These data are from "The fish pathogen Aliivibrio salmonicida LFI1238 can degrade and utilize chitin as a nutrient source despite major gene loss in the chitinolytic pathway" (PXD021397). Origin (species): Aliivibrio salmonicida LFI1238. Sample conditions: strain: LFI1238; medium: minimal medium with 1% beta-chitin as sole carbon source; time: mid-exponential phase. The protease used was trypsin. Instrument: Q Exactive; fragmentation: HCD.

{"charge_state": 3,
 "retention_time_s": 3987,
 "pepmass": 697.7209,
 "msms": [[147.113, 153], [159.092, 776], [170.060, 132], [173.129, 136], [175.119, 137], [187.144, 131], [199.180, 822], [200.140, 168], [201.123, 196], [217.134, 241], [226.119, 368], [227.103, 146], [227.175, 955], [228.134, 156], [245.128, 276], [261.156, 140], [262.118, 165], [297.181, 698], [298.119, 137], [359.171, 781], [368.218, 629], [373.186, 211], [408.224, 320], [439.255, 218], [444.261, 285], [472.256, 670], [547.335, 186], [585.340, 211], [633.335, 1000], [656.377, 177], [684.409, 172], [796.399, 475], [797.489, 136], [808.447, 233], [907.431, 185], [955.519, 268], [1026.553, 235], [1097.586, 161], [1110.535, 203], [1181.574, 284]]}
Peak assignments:
- y1 +K, 147.113
- y2 +N, 261.156
- y3 +F, 408.224
- y5 +PQ, 633.335
- y6 +Y, 796.399
- y8 +WQ, 1110.535
- y9 +A, 1181.574
- b2 +IL, 227.175
- b6, 684.409
- b7 +I, 797.489
- y7-NH3, 907.431
- a2, 199.180
- NI-CO internal, 200.140
- PF-CO internal, 217.134
- PQ internal, 226.119
- NI internal, 228.134
- PF internal, 245.128
- FN internal, 262.118
- PFN internal, 359.171
- PQF internal, 373.186
- PFNI internal, 472.256
- PFNII internal, 585.340
- PFNIIA internal, 656.377
- imm. W, 159.092
Suggested sequence: ILVPFNIIAWQYPQFNK - high
Theoretical neutral mass: 2090.1353 Da; Precursor mass error: +2.7 ppm; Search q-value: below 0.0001; Protein: Membrane protein (VSAL_II0322, B6EQU8); Protein positions: 174-190; Taxon: Aliivibrio salmonicida; Measured neutral mass: 2090.141 Da; Order taken from the database: V3-N6, W10-Q11, P13-Q14